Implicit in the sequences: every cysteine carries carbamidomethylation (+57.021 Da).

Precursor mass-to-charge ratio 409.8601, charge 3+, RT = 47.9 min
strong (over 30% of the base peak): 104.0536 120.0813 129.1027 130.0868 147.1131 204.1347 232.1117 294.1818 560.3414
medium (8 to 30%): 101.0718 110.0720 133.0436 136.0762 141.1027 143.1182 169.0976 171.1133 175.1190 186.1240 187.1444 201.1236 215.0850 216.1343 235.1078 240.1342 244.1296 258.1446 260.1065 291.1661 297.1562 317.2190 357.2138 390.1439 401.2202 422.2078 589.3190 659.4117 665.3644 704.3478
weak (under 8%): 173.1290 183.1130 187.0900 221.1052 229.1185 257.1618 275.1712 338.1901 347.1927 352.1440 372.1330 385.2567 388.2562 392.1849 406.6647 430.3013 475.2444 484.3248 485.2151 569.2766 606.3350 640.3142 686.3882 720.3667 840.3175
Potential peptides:
* MM[+15.9949]HFGGYIQK: 70%
* M[+15.9949]MHFGGYIQK: 30%
From protein: Troponin T, cardiac muscle (TNNT2, P45379)
Protein positions: 191-200
Protein's organism: Homo sapiens
Observed mass: 1226.558 Da
Marked peaks, assuming the first: 101.0718 is imm Q | 104.0536 is imm M | 110.0720 is imm H | 120.0813 is imm F | 129.1027 is y1-H2O | 130.0868 is y1-NH3 | 136.0762 is imm Y | 147.1131 is y1 | 215.0850 is b2-CH4SO | 257.1618 is y2-H2O | 258.1446 is y2-NH3 | 275.1712 is y2 | 352.1440 is b3-CH4SO | 388.2562 is y3 | 475.2444 is y8^2 | 665.3644 is y6 | 840.3175 is b7

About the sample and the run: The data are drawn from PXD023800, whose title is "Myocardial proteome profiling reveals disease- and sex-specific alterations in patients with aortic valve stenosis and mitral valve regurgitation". The origin of the sample is Homo sapiens. The sample: run type: pooled QC; method: Q Exactive HF-X, label-free data-dependent acquisition, unfractionated. The peptides result from digestion with trypsin. Fragmentation = HCD.